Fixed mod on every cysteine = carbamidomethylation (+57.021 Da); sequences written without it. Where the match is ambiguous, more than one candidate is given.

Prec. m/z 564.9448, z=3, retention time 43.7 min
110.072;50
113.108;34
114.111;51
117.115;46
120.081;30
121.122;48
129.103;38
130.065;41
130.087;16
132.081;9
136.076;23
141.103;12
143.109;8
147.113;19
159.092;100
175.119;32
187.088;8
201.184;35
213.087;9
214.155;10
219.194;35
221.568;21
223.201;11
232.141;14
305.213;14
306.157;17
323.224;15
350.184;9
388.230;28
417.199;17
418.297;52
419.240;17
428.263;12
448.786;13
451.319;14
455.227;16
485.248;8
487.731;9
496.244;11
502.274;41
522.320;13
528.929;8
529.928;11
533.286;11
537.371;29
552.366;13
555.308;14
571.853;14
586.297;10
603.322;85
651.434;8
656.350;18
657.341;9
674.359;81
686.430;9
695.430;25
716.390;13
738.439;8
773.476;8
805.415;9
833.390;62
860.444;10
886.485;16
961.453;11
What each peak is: 110.07 (imm H), 141.10 (a2), 159.09 (imm W), 175.12 (y1), 232.14 (y2), 306.16 (b3), 388.23 (y4), 417.20 (b8(2+)), 419.24 (b4), 485.25 (y5-NH3), 502.27 (y5), 533.29 (b5), 586.30 (y6-NH3), 603.32 (y6), 656.35 (y7-H2O), 674.36 (y7), 833.39 (b8), 860.44 (y8)
Best hit: PAHLNANDWATNGVGR (prob. 99%)
Mods: none
Calculated mass: 1691.8128 Da
Precursor mass error: -0.1 ppm
Cleavages seen: 10 of 15

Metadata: The sample was taken from Homo sapiens. Sample conditions: material: kidney tissue; method: LC-MS/MS, Q Exactive HF. Proteolytic enzyme: trypsin. Fragmentation mode: HCD.